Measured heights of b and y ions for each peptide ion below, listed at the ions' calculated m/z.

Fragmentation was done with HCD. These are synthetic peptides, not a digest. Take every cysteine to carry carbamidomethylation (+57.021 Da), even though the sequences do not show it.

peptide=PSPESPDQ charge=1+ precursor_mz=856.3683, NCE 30
<peaks>
147.076 [0.08] y1+
185.092 [0.12] b2+
262.103 [0.10] y2+
282.145 [0.02] b3+
359.156 [0.91] y3+
411.187 [0.13] b4+
446.188 [0.57] y4+
498.219 [0.32] b5+
575.231 [0.01] y5+
595.272 [0.02] b6+
672.284 [1.00] y6+
710.299 [0.13] b7+
759.316 [0.13] y7+
</peaks>

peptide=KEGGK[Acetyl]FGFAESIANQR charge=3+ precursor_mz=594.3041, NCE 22
<peaks>
175.119 [0.04] y1+
301.174 [0.07] y5++
303.178 [0.04] y2+
344.690 [0.10] y6++
373.695 [0.05] b7++
409.212 [0.07] y7++
417.220 [0.32] y3+
444.730 [0.07] y8++
447.229 [0.15] b8++
482.748 [0.21] b9++
488.258 [1.00] y4+
518.265 [0.03] y9++
542.293 [0.08] b5+
547.269 [0.23] b10++
590.785 [0.25] b11++
601.342 [0.27] y5+
620.309 [0.03] y11++
647.327 [0.09] b12++
682.846 [0.06] b13++
688.374 [0.50] y6+
689.362 [0.15] b6+
739.867 [0.01] b14++
746.383 [0.12] b7+
803.897 [0.03] b15++
817.416 [0.35] y7+
888.453 [0.14] y8+
893.452 [0.25] b8+
964.489 [0.20] b9+
1035.522 [0.02] y9+
1093.531 [0.13] b10+
1180.563 [0.14] b11+
</peaks>

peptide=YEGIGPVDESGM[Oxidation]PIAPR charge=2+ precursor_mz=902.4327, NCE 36
<peaks>
175.119 [0.11] y1+
272.172 [0.40] y2+
293.113 [0.81] b2+
343.209 [0.30] y3+
350.135 [1.00] b3+
456.293 [0.03] y4+
463.219 [0.01] b4+
553.346 [0.59] y5+
642.816 [0.03] y12++
700.381 [0.04] y6+
757.403 [0.11] y7+
844.435 [0.19] y8+
973.477 [0.12] y9+
1088.504 [0.22] y10+
1187.573 [0.07] y11+
1284.625 [0.08] y12+
1341.647 [0.10] y13+
</peaks>

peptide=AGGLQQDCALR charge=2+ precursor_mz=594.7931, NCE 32
<peaks>
129.066 [0.22] b2+
175.119 [0.37] y1+
186.087 [0.30] b3+
288.203 [0.23] y2+
299.171 [0.23] b4+
359.240 [0.13] y3+
427.230 [0.08] b5+
445.711 [0.06] y7++
502.253 [0.08] y8++
519.271 [0.32] y4+
634.298 [0.54] y5+
762.356 [1.00] y6+
890.415 [0.92] y7+
1003.499 [0.06] y8+
1060.520 [0.12] y9+
</peaks>

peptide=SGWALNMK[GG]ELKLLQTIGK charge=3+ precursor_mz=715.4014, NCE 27
<peaks>
145.061 [0.03] b2+
147.113 [0.02] y1+
204.134 [0.06] y2+
317.218 [0.02] y3+
331.140 [0.29] b3+
402.177 [0.18] b4+
418.266 [0.03] y4+
450.797 [0.03] y8++
507.340 [0.03] y9++
515.261 [0.06] b5+
546.325 [0.03] y5+
571.861 [0.02] y10++
659.409 [0.04] y6+
686.856 [0.01] b11++
692.930 [0.09] y11++
758.450 [0.13] y12++
772.493 [0.07] y7+
815.471 [0.54] y13++
872.013 [0.70] y14++
900.588 [0.02] y8+
907.532 [1.00] y15++
914.493 [0.02] b15++
1000.572 [0.09] y16++
1029.082 [0.02] y17++
1131.525 [0.01] b9+
1142.714 [0.02] y10+
</peaks>